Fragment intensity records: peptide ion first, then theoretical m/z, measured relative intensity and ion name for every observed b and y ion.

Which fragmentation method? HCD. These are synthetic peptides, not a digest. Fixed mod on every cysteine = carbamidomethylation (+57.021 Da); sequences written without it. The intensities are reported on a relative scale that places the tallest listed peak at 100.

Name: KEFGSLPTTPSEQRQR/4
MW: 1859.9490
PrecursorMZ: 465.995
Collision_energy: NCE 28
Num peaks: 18
175.1190 4 y1
258.1448 2 b2
294.1722 5 y4 2+
300.8264 5 y7 3+
303.1775 2 y2
380.2054 2 b7 2+
400.5424 73 y10 3+
402.2096 2 y6 2+
405.2133 3 b3
450.7359 46 y7 2+
462.2347 7 b4
501.2598 26 y8 2+
549.2667 39 b5
551.7836 42 y9 2+
578.2919 3 y15 3+
587.3372 2 y4
600.3100 100 y10 2+
662.3508 32 b6

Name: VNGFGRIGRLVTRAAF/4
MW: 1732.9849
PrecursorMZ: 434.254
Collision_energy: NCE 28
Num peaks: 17
166.0863 7 y1
214.1186 1 b2
237.1234 1 y2
271.1401 1 b3
372.7112 1 b7 2+
401.2219 1 b8 2+
439.6018 2 y12 3+
479.2725 1 b9 2+
488.6246 2 y13 3+
495.7958 1 y9 2+
507.6318 39 y14 3+
523.6426 1 b15 3+
545.6461 100 y15 3+
552.3378 1 y10 2+
565.3093 1 y5
664.3777 1 y6
777.4617 1 y7

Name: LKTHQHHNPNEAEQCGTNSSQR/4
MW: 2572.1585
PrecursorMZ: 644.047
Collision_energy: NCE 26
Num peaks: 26
390.2096 15 y3
441.7383 5 b7 2+
446.2217 10 b11 3+
455.1958 14 y8 2+
469.9007 12 b12 3+
477.2416 32 y4
498.7597 12 b8 2+
512.9149 23 b13 3+
519.2251 5 y9 2+
555.6011 45 b14 3+
591.2845 43 y5
608.9446 20 b15 3+
627.9518 12 b16 3+
661.6344 15 b17 3+
668.8289 16 b11 2+
692.3322 28 y6
699.6487 4 b18 3+
704.3475 52 b12 2+
728.6594 5 b19 3+
749.3536 53 y7
768.8688 100 b13 2+
832.8980 81 b14 2+
909.3843 34 y8
912.9133 11 b15 2+
941.4241 24 b16 2+
991.9479 7 b17 2+

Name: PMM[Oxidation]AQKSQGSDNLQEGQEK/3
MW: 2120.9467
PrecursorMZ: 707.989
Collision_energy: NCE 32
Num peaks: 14
147.1128 36 y1
229.1005 46 b2
376.1359 54 b3
461.2354 36 y4
590.2780 81 y5
703.3266 64 b6
718.3366 100 y6
774.3685 27 y14 2+
831.4207 43 y7
873.9163 38 y16 2+
945.4636 52 y8
947.4340 80 y17 2+
1060.4906 31 y9
1204.5441 49 y11

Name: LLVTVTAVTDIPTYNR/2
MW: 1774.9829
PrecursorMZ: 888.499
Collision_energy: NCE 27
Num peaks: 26
175.1190 3 y1
227.1754 31 b2
289.1619 4 y2
326.2438 11 b3
427.2915 17 b4
452.2252 2 y3
526.3599 7 b5
553.2729 2 y4
625.8224 1 y11 2+
627.4076 4 b6
650.3256 77 y5
698.4447 12 b7
763.4097 40 y6
775.4147 1 y14 2+
797.5131 6 b8
878.4366 28 y7
898.5608 2 b9
979.4843 78 y8
1013.5878 4 b10
1078.5527 60 y9
1126.6718 2 b11
1149.5898 47 y10
1250.6376 100 y11
1349.7059 19 y12
1450.7537 27 y13
1549.8220 6 y14

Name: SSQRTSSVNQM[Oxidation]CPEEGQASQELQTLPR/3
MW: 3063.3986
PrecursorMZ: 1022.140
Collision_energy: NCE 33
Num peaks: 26
175.1190 30 y1
272.1717 100 y2
385.2558 33 y3
459.2310 19 b4
486.3035 35 y4
538.2599 14 b10 2+
560.2787 10 b5
611.7776 18 b11 2+
614.3621 32 y5
647.3107 15 b6
727.4461 37 y6
734.3428 23 b7
833.4112 59 b8
841.9208 12 y15 2+
856.4887 24 y7
947.4541 36 b9
984.5472 22 y8
1071.5793 61 y9
1075.5127 23 b10
1142.6165 56 y10
1222.5481 18 b11
1270.6750 13 y11
1327.6964 48 y12
1382.5787 15 b12
1456.7390 15 y13
1682.8344 30 y15